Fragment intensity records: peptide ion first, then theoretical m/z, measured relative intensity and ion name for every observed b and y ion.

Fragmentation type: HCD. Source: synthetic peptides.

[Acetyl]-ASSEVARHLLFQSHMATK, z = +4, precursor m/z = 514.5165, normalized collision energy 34
147.113 / 74 <y1>
201.087 / 38 <b2>
248.160 / 51 <y2>
268.134 / 4 <y7(3+)>
288.119 / 5 <b3>
294.152 / 10 <y5(2+)>
319.198 / 51 <y3>
337.668 / 12 <y6(2+)>
401.697 / 8 <y7(2+)>
417.162 / 6 <b4>
438.233 / 15 <y11(3+)>
450.238 / 68 <y4>
475.232 / 44 <y8(2+)>
490.266 / 6 <y12(3+)>
531.774 / 26 <y9(2+)>
535.943 / 11 <b14(3+)>
546.968 / 51 <y14(3+)>
553.801 / 12 <b10(2+)>
587.297 / 40 <y5>
588.316 / 24 <y10(2+)>
589.982 / 48 <y15(3+)>
618.993 / 57 <y16(3+)>
627.336 / 9 <b11(2+)>
636.984 / 11 <b17(3+)>
648.004 / 100 <y17(3+)>
656.845 / 11 <y11(2+)>
674.329 / 94 <y6>
734.881 / 13 <b13(2+)>
743.368 / 23 <b7>
770.414 / 39 <y13(2+)>
802.388 / 53 <y7>
819.948 / 42 <y14(2+)>
884.470 / 23 <y15(2+)>
927.986 / 11 <y16(2+)>
949.456 / 86 <y8>
1062.540 / 33 <y9>

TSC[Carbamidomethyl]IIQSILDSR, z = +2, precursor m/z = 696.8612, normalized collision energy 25
175.119 / 5 <y1>
189.087 / 6 <b2>
262.151 / 14 <y2>
349.118 / 27 <b3>
377.178 / 21 <y3>
462.202 / 42 <b4>
466.264 / 3 <y8(2+)>
490.262 / 27 <y4>
575.286 / 22 <b5>
602.821 / 30 <y10(2+)>
603.346 / 15 <y5>
690.378 / 64 <y6>
703.344 / 10 <b6>
790.376 / 6 <b7>
818.437 / 80 <y7>
903.460 / 4 <b8>
931.521 / 100 <y8>
1016.544 / 4 <b9>
1044.605 / 32 <y9>
1131.571 / 3 <b10>
1204.635 / 11 <y10>

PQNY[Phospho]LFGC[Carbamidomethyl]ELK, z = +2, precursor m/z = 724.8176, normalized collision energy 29
147.113 / 23 <y1>
226.119 / 57 <b2>
260.197 / 34 <y2>
340.162 / 18 <b3>
389.239 / 8 <y3>
549.270 / 10 <y4>
583.191 / 32 <b4>
606.292 / 53 <y5>
676.291 / 23 <y10(2+)>
696.275 / 32 <b5>
753.360 / 59 <y6>
843.344 / 17 <b6>
866.444 / 31 <y7>
900.365 / 9 <b7>
1060.396 / 6 <b8>
1109.474 / 21 <y8>
1189.438 / 26 <b9>
1223.517 / 100 <y9>
1302.522 / 7 <b10>

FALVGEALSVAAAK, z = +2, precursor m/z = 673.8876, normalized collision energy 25
147.113 / 1 <y1>
218.150 / 3 <y2>
219.113 / 37 <b2>
289.187 / 4 <y3>
332.197 / 59 <b3>
360.224 / 5 <y4>
431.265 / 18 <b4>
459.293 / 3 <y5>
488.287 / 3 <b5>
508.293 / 3 <y11(2+)>
546.325 / 12 <y6>
564.835 / 14 <y12(2+)>
600.353 / 1 <y13(2+)>
617.329 / 3 <b6>
659.409 / 11 <y7>
688.366 / 4 <b7>
730.446 / 16 <y8>
801.451 / 2 <b8>
859.488 / 11 <y9>
916.510 / 100 <y10>
1015.578 / 35 <y11>
1128.662 / 9 <y12>
1199.699 / 1 <y13>

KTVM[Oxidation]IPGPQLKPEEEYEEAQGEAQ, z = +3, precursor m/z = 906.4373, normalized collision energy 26
147.076 / 100 <y1>
218.114 / 95 <y2>
347.156 / 2 <y3>
404.178 / 18 <y4>
476.254 / 5 <b4>
532.236 / 10 <y5>
541.307 / 5 <b10(2+)>
589.338 / 40 <b5>
603.273 / 8 <y6>
718.403 / 2 <b13(2+)>
732.316 / 2 <y7>
743.412 / 2 <b7>
782.924 / 5 <b14(2+)>
847.445 / 22 <b15(2+)>
928.977 / 27 <b16(2+)>
968.523 / 5 <b9>
993.498 / 38 <b17(2+)>
1058.019 / 45 <b18(2+)>
1081.607 / 10 <b10>
1093.538 / 35 <b19(2+)>
1157.567 / 35 <b20(2+)>
1186.078 / 8 <b21(2+)>
1209.702 / 8 <b11>
1250.599 / 32 <b22(2+)>
1286.118 / 15 <b23(2+)>

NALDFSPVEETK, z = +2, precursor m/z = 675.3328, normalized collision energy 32
147.113 / 5 <y1>
186.087 / 78 <b2>
248.160 / 15 <y2>
299.171 / 51 <b3>
351.687 / 4 <y6(2+)>
377.203 / 12 <y3>
395.203 / 1 <y7(2+)>
414.198 / 15 <b4>
506.246 / 30 <y4>
605.314 / 4 <y5>
702.367 / 96 <y6>
789.399 / 63 <y7>
936.467 / 60 <y8>
1051.494 / 100 <y9>
1164.578 / 53 <y10>

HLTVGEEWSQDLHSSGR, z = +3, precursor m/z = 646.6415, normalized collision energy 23
251.150 / 36 <b2>
272.135 / 6 <y5(2+)>
319.172 / 3 <y3>
328.677 / 3 <y6(2+)>
352.198 / 6 <b3>
386.191 / 2 <y7(2+)>
406.204 / 9 <y4>
450.220 / 2 <y8(2+)>
493.736 / 3 <y9(2+)>
543.263 / 8 <y5>
586.776 / 3 <y10(2+)>
651.297 / 3 <y11(2+)>
656.347 / 3 <y6>
744.329 / 15 <y13(2+)>
766.373 / 9 <b7>
766.860 / 9 <b13(2+)>
771.374 / 6 <y7>
793.863 / 14 <y14(2+)>
844.387 / 100 <y15(2+)>
899.433 / 3 <y8>
900.929 / 23 <y16(2+)>
952.452 / 3 <b8>
986.465 / 3 <y9>
1282.570 / 3 <b11>

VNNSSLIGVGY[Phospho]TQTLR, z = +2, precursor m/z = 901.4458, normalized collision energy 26
175.119 / 5 <y1>
214.119 / 2 <b2>
288.203 / 1 <y2>
328.162 / 1 <b3>
415.194 / 2 <b4>
615.310 / 8 <b6>
618.357 / 2 <y5>
728.394 / 5 <b7>
785.415 / 2 <b8>
884.484 / 6 <b9>
918.408 / 55 <y7>
1017.477 / 13 <y8>
1074.498 / 100 <y9>
1187.582 / 35 <y10>
1300.666 / 11 <y11>
1387.698 / 6 <y12>
1474.730 / 2 <y13>